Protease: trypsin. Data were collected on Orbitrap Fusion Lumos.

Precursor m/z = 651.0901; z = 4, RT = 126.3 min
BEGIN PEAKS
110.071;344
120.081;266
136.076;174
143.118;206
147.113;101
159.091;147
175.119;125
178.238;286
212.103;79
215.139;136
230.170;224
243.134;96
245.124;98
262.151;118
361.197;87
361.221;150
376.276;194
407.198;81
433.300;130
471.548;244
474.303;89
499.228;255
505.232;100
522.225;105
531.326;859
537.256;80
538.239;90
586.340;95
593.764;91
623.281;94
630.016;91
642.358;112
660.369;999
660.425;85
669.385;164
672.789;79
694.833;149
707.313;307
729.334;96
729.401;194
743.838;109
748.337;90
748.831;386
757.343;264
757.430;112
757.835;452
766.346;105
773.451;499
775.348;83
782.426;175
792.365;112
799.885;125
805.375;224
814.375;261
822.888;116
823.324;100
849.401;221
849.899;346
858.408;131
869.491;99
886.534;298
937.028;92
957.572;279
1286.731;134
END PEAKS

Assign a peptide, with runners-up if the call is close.
QGAAGGGGHVGLSHEDTLALLEGLVSR
Confidence in the match: 99%
Alternative assignments: none close

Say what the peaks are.
110.071	imm(H)
175.119	y1
215.139	internal TL
243.134	internal LE
245.124	y2-NH3
262.151	y2
361.221	y3
474.303	y4
499.228	b7
531.326	y5
538.239	b8-H2O
642.358	y6-H2O
660.369	y6
707.313	b16-NH3(2+)
757.343	b17-H2O(2+)
757.835	b17-NH3(2+)
766.346	b17(2+)
773.451	y7
775.348	b10-NH3
792.365	b10
814.375	b18-NH3(2+)
822.888	b18(2+)
849.401	b11
849.899	b19-NH3(2+)
858.408	b19(2+)
886.534	y8
957.572	y9
1286.731	y12

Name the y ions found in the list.
y1, y2, y3, y4, y5, y6, y7, y8, y9 and y12.

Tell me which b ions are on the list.
b7, b10, b11, b17, b18 and b19.